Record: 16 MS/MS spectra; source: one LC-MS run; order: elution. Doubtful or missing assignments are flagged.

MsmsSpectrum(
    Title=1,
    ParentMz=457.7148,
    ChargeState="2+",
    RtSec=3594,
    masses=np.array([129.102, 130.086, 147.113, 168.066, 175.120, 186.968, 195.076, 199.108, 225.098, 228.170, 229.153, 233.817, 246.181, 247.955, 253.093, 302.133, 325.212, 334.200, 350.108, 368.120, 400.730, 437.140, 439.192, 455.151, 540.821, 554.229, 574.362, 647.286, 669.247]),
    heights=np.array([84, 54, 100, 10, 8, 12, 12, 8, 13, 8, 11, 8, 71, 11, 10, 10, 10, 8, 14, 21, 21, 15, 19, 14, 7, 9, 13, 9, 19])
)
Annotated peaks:
| m/z | ion |
|---|---|
| 147.113 | y1 +K |
| 246.181 | y2 +V |
| 368.120 | b3 +DDH |
| 455.151 | b4 +S |
| 669.247 | b6 +VD |
| 129.102 | y1-H2O |
| 130.086 | y1-NH3 |
| 228.170 | y2-H2O |
| 229.153 | y2-NH3 |
| 350.108 | b3-H2O |
| 437.140 | b4-H2O |
| 225.098 | int. HS |
| 253.093 | int. DH |
| 302.133 | int. SVD |
| 439.192 | int. DHSV |
Candidates, best first:
1. DDHSVDVK: 99%
Calculated mass: 913.4141 Da; Mass error: +1.0 ppm; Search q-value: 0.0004

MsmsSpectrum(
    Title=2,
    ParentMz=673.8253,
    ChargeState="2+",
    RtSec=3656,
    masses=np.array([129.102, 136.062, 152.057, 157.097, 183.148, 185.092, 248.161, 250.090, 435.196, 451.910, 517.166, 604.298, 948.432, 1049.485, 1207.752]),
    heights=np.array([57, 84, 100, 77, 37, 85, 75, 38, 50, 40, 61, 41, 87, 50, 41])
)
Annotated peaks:
| m/z | ion |
|---|---|
| 248.161 | y2 +TK |
| 604.298 | y6 |
| 948.432 | y10 |
| 1049.485 | y11 +T |
| 185.092 | b2 +SP |
| 129.102 | y1-H2O |
| 157.097 | a2 |
Candidates, best first:
1. SPLTSGAESGPDTK: 90%
Calculated mass: 1345.6361 Da; Mass error: -0.1 ppm; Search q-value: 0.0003

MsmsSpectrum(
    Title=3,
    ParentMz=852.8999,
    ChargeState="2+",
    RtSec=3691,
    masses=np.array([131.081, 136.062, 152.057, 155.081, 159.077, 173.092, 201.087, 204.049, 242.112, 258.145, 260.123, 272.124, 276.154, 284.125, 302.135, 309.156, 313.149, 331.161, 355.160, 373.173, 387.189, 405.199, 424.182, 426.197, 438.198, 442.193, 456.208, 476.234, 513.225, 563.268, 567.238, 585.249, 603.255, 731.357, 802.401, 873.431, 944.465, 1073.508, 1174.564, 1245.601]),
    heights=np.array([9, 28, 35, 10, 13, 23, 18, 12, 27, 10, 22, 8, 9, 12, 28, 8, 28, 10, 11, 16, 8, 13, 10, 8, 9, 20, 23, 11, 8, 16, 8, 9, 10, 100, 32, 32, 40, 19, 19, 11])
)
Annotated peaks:
| m/z | ion |
|---|---|
| 276.154 | y2 +EK |
| 405.199 | y3 +E |
| 476.234 | y4 +A |
| 563.268 | y5 +S |
| 731.357 | y7 +PA |
| 802.401 | y8 +A |
| 873.431 | y9 +A |
| 944.465 | y10 +A |
| 1073.508 | y11 +E |
| 1174.564 | y12 +T |
| 1245.601 | y13 +A |
| 159.077 | b2 +SA |
| 260.123 | b3 +T |
| 331.161 | b4 +A |
| 258.145 | y2-H2O |
| 387.189 | y3-H2O |
| 242.112 | b3-H2O |
| 313.149 | b4-H2O |
| 442.193 | b5-H2O |
| 513.225 | b6-H2O |
| 131.081 | a2 |
| 155.081 | int. AT-H2O |
| 173.092 | int. AT |
| 201.087 | int. AE |
| 272.124 | int. AEA |
| 284.125 | int. TAE-H2O |
| 302.135 | int. TAE |
| 373.173 | int. ATAE |
| 456.208 | int. PASAE |
| 585.249 | int. PASAEE |
Candidates, best first:
1. SATAEATEAAAPASAEEK: 99%
Calculated mass: 1703.7850 Da; Mass error: +0.2 ppm; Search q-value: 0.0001

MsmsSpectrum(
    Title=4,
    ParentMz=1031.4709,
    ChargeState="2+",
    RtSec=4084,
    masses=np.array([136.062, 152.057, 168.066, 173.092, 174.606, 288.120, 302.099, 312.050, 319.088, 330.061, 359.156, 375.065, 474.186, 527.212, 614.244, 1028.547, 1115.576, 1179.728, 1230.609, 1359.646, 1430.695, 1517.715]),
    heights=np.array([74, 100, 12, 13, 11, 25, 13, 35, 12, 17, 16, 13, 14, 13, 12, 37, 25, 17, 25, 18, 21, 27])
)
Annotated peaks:
| m/z | ion |
|---|---|
| 1028.547 | y11 |
| 1115.576 | y12 +S |
| 1230.609 | y13 +D |
| 1359.646 | y14 +E |
| 1430.695 | y15 +A |
| 1517.715 | y16 +S |
| 173.092 | b2 +AT |
| 288.120 | b3 +D |
| 359.156 | b4 +A |
| 474.186 | b5 +D |
| 527.212 | b6-H2O |
| 614.244 | b7-H2O |
| 302.099 | int. DAD |
Candidates, best first:
1. ATDADASAEDSPNSTRGVVGAA: 90%
Calculated mass: 2060.9247 Da; Mass error: +1.2 ppm; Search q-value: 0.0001

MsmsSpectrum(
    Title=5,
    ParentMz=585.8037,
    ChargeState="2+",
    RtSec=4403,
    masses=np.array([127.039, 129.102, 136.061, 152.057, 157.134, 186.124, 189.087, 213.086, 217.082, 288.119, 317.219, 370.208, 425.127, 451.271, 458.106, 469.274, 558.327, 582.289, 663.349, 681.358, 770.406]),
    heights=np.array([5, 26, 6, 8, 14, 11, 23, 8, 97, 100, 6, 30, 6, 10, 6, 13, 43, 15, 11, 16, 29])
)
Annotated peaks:
| m/z | ion |
|---|---|
| 317.219 | y3 +KVA |
| 558.327 | y6 +PSG |
| 770.406 | y8 +PD |
| 217.082 | b2 +SE |
| 288.119 | b3 +A |
| 189.087 | a2 |
| 186.124 | int. GK |
| 213.086 | int. PD |
| 370.208 | int. PSGK |
| 582.289 | int. PDPSGK |
Candidates, best first:
1. SEAIPDPSGKVA: 90%
Calculated mass: 1169.5928 Da; Mass error: +0.0 ppm; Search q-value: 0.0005

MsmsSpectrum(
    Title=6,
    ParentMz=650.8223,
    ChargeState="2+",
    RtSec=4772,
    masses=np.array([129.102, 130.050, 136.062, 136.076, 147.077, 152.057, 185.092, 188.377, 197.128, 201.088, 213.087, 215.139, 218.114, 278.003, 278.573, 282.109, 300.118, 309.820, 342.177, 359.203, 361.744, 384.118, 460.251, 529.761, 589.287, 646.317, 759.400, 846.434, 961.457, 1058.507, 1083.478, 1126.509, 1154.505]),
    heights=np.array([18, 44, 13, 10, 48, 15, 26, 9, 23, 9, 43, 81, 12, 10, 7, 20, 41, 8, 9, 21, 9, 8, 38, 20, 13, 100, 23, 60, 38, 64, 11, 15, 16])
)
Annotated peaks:
| m/z | ion |
|---|---|
| 359.203 | y3 +PSR |
| 460.251 | y4 +T |
| 589.287 | y5 +E |
| 646.317 | y6 +G |
| 759.400 | y7 +L |
| 846.434 | y8 +S |
| 961.457 | y9 +D |
| 1058.507 | y10 +P |
| 529.761 | y10++ |
| 1126.509 | b11 |
| 342.177 | y3-NH3 |
| 215.139 | a2 |
| 185.092 | int. PS |
| 213.087 | int. PD |
| 282.109 | int. PDS-H2O |
| 300.118 | int. PDS |
Candidates, best first:
1. ELPDSLGETPSR: 99%
Calculated mass: 1299.6307 Da; Mass error: -0.5 ppm; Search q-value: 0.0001

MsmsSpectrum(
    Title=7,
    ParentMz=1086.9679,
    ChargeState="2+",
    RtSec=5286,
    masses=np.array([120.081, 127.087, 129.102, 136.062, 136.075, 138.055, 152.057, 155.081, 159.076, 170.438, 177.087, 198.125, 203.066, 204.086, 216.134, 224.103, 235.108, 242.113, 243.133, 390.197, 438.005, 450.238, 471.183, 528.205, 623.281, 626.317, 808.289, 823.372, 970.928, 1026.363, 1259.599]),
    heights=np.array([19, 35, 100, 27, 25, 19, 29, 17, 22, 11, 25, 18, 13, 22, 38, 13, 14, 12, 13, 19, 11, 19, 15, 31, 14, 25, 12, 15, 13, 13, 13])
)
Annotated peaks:
| m/z | ion |
|---|---|
| 177.087 | y2 +SA |
| 626.317 | y6 |
| 1259.599 | y11 |
| 823.372 | y16++ |
| 155.081 | b2 +GP |
| 242.113 | b3 +S |
| 528.205 | b6 +GND |
| 159.076 | y2-H2O |
| 224.103 | b3-H2O |
| 127.087 | a2 |
| 450.238 | int. SKYA |
| 471.183 | int. PSGND |
| 120.081 | Imm-F |
| 136.075 | Imm-Y |
Candidates, best first:
1. GPSGNDGGNSAEIEFDSKYASA: 90%
Calculated mass: 2171.9243 Da; Mass error: -1.4 ppm; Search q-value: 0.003

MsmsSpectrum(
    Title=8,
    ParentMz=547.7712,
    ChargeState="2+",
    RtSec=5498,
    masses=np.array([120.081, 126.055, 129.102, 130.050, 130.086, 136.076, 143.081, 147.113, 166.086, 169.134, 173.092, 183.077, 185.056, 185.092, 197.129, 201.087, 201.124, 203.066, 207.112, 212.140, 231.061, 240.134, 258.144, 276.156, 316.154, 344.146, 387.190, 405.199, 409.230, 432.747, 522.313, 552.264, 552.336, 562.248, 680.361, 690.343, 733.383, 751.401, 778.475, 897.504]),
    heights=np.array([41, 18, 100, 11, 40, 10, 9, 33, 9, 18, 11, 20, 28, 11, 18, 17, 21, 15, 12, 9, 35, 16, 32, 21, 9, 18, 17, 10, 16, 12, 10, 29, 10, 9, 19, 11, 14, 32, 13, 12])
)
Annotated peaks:
| m/z | ion |
|---|---|
| 147.113 | y1 +K |
| 276.156 | y2 +E |
| 405.199 | y3 +E |
| 552.264 | y4 +F |
| 680.361 | y5 +K |
| 751.401 | y6 +A |
| 432.747 | y7++ +L |
| 231.061 | b2 +DD |
| 344.146 | b3 +L |
| 690.343 | b6 +AKF |
| 129.102 | y1-H2O |
| 130.086 | y1-NH3 |
| 258.144 | y2-H2O |
| 387.190 | y3-H2O |
| 733.383 | y6-H2O |
| 203.066 | a2 |
| 316.154 | a3 |
| 120.081 | Imm-F |
Candidates, best first:
1. DDLAKFEEK: 99%
Calculated mass: 1093.5292 Da; Mass error: -1.2 ppm; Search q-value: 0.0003

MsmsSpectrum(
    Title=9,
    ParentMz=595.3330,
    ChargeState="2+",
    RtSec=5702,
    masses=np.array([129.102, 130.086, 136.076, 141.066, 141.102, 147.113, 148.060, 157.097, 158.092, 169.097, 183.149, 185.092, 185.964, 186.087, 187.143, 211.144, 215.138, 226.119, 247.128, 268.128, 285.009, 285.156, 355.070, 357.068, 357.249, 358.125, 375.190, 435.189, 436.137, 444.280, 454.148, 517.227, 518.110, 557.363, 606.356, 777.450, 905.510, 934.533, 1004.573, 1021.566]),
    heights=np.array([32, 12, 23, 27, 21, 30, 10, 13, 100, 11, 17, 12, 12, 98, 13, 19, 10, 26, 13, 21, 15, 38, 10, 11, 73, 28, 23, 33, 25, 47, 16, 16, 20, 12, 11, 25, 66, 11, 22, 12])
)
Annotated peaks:
| m/z | ion |
|---|---|
| 147.113 | y1 +K |
| 606.356 | y5 |
| 934.533 | y8 +SLQ |
| 1021.566 | y9 +S |
| 169.097 | b2 +AP |
| 129.102 | y1-H2O |
| 130.086 | y1-NH3 |
| 141.102 | a2 |
Candidates, best first:
1. APSSLQFVNVK: 80%

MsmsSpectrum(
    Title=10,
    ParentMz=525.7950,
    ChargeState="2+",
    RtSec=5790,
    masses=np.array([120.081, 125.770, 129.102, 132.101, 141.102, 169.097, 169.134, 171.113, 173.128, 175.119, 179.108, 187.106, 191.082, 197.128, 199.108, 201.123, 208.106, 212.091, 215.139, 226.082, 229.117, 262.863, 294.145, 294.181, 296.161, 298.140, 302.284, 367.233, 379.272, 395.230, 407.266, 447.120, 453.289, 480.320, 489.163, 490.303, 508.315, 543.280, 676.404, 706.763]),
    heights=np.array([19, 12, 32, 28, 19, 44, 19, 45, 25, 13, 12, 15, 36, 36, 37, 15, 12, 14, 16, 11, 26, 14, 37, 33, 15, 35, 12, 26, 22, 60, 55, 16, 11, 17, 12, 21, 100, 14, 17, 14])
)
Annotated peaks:
| m/z | ion |
|---|---|
| 294.181 | y2 +FK |
| 407.266 | y3 +L |
| 508.315 | y4 +T |
| 187.106 | b2 +SV |
| 543.280 | b5 +NIE |
| 129.102 | y1-H2O |
| 490.303 | y4-H2O |
| 169.097 | b2-H2O |
| 120.081 | Imm-F |
Candidates, best first:
1. SVNIETLFK: 90%
Calculated mass: 1049.5757 Da; Mass error: -0.3 ppm; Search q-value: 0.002

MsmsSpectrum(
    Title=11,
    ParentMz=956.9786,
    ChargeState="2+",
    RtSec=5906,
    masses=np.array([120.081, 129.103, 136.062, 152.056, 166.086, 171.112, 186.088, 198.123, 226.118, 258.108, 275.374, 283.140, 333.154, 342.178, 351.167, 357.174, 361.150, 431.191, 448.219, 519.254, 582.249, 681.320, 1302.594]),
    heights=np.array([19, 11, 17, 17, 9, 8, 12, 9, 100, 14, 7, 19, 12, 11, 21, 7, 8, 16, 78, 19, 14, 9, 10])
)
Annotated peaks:
| m/z | ion |
|---|---|
| 166.086 | y1 +F |
| 351.167 | y3 +QG |
| 448.219 | y4 +P |
| 519.254 | y5 +A |
| 258.108 | b3 +ADA |
| 357.174 | b4 +V |
| 333.154 | y3-H2O |
| 431.191 | y4-NH3 |
| 582.249 | b7-NH3 |
| 681.320 | b8-NH3 |
| 171.112 | int. AV |
| 186.088 | int. NA |
| 198.123 | int. PQ-CO |
| 226.118 | int. PQ |
| 283.140 | int. PQG |
| 342.178 | int. NQV |
| 120.081 | Imm-F |
Candidates, best first:
1. ADAVNAGVLGNANQVAPQGF: 90%
Calculated mass: 1911.9439 Da; Mass error: -0.6 ppm; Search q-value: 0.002

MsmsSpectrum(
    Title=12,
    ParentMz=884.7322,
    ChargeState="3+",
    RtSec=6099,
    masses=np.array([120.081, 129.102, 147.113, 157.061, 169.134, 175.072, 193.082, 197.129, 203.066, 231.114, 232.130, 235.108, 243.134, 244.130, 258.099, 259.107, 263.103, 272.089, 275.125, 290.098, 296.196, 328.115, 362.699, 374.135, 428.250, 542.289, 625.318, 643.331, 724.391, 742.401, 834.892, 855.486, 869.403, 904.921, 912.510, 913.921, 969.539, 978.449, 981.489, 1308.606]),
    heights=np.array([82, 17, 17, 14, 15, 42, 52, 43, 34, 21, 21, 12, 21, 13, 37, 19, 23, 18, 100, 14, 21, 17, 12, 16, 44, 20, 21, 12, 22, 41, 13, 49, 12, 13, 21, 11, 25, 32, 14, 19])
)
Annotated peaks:
| m/z | ion |
|---|---|
| 193.082 | y2 +SS |
| 275.125 | b2 +HH |
| 542.289 | b5 +PAV |
| 643.331 | b6 +T |
| 742.401 | b7 +V |
| 855.486 | b8 +I |
| 428.250 | b8++ |
| 912.510 | b9 +G |
| 969.539 | b10 +G |
| 834.892 | b18++ |
| 913.921 | b20++ +SA |
| 978.449 | b21++ +E |
| 175.072 | y2-H2O |
| 290.098 | y3-H2O |
| 625.318 | b6-H2O |
| 724.391 | b7-H2O |
| 362.699 | b7-H2O++ |
| 869.403 | b19-H2O++ |
| 904.921 | b20-H2O++ |
| 203.066 | int. DS |
| 235.108 | int. FD-CO |
| 243.134 | int. EI |
| 259.107 | int. GNS |
| 263.103 | int. FD |
| 120.081 | Imm-F |
Candidates, best first:
1. HHPAVTVIGGPSGDDGGNSAEIEFDSS: 90%
Calculated mass: 2651.1736 Da; Mass error: +0.5 ppm; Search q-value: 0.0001

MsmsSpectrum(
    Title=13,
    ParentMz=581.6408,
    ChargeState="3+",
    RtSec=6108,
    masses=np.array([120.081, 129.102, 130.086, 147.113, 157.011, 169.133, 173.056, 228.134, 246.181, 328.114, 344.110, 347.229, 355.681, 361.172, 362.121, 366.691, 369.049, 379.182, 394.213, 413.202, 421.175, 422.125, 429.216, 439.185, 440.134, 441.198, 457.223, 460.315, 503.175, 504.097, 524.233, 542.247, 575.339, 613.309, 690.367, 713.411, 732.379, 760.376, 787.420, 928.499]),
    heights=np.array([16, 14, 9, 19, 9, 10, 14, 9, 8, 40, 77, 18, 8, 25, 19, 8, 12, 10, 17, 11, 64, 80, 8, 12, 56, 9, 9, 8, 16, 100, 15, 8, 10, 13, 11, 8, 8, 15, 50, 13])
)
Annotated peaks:
| m/z | ion |
|---|---|
| 147.113 | y1 +K |
| 246.181 | y2 +V |
| 347.229 | y3 +T |
| 460.315 | y4 +I |
| 575.339 | y5 +D |
| 690.367 | y6 +D |
| 787.420 | y7 +P |
| 394.213 | y7++ |
| 173.056 | b2 +GN(deam) |
| 613.309 | b6 |
| 760.376 | b7 +F |
| 429.216 | b8++ +P |
| 129.102 | y1-H2O |
| 130.086 | y1-NH3 |
| 732.379 | a7 |
| 328.114 | int. PDD |
| 441.198 | int. PDDI |
| 524.233 | int. PVPDD |
| 542.247 | int. PDDIT |
| 120.081 | Imm-F |
Candidates, best first:
1. GN(deam)ANVRFPVPDDITVK: 95%
Calculated mass: 1741.8999 Da; Mass error: +0.4 ppm

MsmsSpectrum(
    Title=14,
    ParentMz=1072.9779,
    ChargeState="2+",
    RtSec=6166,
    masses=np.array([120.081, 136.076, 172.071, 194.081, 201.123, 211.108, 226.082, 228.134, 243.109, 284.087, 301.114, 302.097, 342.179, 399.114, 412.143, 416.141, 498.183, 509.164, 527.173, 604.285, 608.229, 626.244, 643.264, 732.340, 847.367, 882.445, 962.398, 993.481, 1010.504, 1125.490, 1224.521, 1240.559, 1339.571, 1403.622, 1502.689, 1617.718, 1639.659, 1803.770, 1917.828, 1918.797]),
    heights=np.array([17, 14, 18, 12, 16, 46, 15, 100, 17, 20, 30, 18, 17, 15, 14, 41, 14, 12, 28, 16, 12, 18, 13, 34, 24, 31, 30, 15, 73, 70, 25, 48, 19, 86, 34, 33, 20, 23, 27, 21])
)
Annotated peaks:
| m/z | ion |
|---|---|
| 882.445 | y7 |
| 1010.504 | y8 +Q |
| 1240.559 | y10 +DD |
| 1403.622 | y11 +Y |
| 1502.689 | y12 +V |
| 1617.718 | y13 +D |
| 1803.770 | y15 +GE |
| 1917.828 | y16 +N |
| 228.134 | b2 +VQ |
| 342.179 | b3 +N |
| 643.264 | b6 +GED |
| 993.481 | y8-NH3 |
| 211.108 | b2-NH3 |
| 626.244 | b6-NH3 |
| 172.071 | int. NG |
| 243.109 | int. QN |
| 284.087 | int. GED-H2O |
| 301.114 | int. NGE |
| 302.097 | int. GED |
| 416.141 | int. NGED |
| 120.081 | Imm-F |
| 136.076 | Imm-Y |
Candidates, best first:
1. VQNGEDVYDDQGRQFDIF: 90%
Calculated mass: 2143.9447 Da; Mass error: -1.6 ppm; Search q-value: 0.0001

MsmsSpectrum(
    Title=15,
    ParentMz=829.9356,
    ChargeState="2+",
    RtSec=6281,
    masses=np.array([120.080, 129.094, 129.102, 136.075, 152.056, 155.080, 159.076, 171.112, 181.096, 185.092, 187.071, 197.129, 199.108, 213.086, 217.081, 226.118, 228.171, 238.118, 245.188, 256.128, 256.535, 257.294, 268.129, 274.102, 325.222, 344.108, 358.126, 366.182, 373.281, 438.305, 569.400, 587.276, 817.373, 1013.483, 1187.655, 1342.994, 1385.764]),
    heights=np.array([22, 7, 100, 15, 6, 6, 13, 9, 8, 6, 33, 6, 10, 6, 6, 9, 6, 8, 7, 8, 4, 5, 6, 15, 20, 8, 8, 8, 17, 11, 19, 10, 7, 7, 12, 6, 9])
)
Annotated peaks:
| m/z | ion |
|---|---|
| 245.188 | y2 +IL |
| 373.281 | y3 +K |
| 569.400 | y5 +PV |
| 1187.655 | y11 |
| 1385.764 | y13 +PT |
| 187.071 | b2 +GE |
| 274.102 | b3 +S |
| 159.076 | a2 |
| 238.118 | int. PTG-H2O |
| 256.128 | int. PTG |
| 325.222 | int. PVK |
| 438.305 | int. PVKI |
| 587.276 | int. PTGPFS |
| 120.080 | Imm-F |
Candidates, best first:
1. GESPTGPFSTEPVKIL: 90%
Calculated mass: 1657.8563 Da; Mass error: +0.2 ppm; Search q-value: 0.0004

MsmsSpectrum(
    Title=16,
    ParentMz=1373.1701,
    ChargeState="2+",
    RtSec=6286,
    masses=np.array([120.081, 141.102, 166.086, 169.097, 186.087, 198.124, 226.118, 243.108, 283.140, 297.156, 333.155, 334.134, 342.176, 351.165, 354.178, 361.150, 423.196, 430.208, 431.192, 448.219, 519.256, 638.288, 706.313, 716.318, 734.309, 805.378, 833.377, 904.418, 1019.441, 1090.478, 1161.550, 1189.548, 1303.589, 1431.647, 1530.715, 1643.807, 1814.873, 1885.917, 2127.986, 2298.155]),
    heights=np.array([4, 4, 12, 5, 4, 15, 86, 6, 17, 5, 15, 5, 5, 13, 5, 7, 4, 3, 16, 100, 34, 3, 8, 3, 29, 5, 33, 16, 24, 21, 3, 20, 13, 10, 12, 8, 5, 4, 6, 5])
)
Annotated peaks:
| m/z | ion |
|---|---|
| 166.086 | y1 +F |
| 351.165 | y3 +QG |
| 448.219 | y4 +P |
| 519.256 | y5 +A |
| 734.309 | b7 |
| 833.377 | b8 +V |
| 904.418 | b9 +A |
| 1019.441 | b10 +D |
| 1090.478 | b11 +A |
| 1189.548 | b12 +V |
| 1303.589 | b13 +N |
| 1431.647 | b15 +AG |
| 1530.715 | b16 +V |
| 1643.807 | b17 +L |
| 1814.873 | b19 +GN |
| 1885.917 | b20 +A |
| 2127.986 | b22 +NQ |
| 333.155 | y3-H2O |
| 430.208 | y4-H2O |
| 431.192 | y4-NH3 |
| 706.313 | a7 |
| 805.378 | a8 |
| 1161.550 | a12 |
| 141.102 | int. AP-CO |
| 169.097 | int. AP |
| 186.087 | int. NA |
| 198.124 | int. PQ-CO |
| 226.118 | int. PQ |
| 243.108 | int. NQ |
| 283.140 | int. PQG |
| 297.156 | int. APQ |
| 342.176 | int. NQV |
| 354.178 | int. APQG |
| 423.196 | int. HVAD |
| 120.081 | Imm-F |
Candidates, best first:
1. DGVDVE(-h2o)HVADAVNAGVLGNANQVAPQGF: 35%
2. D(-h2o)GVDVEHVADAVNAGVLGNANQVAPQGF: 25%
3. DGVD(-h2o)VEHVADAVNAGVLGNANQVAPQGF: 25%
The peaks do not settle the modification site.

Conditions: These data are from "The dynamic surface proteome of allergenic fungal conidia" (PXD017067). The study profiles surface-exposed and secreted proteins of allergenic fungal conidia by trypsin shaving, comparing the Aspergillus fumigatus surface proteome across growth temperatures and germination stages, and extends the comparison to Alternaria alternata, Penicillium rubens and Cladosporium herbarum. Proteins were cut into peptides with trypsin. Data were collected on Q Exactive.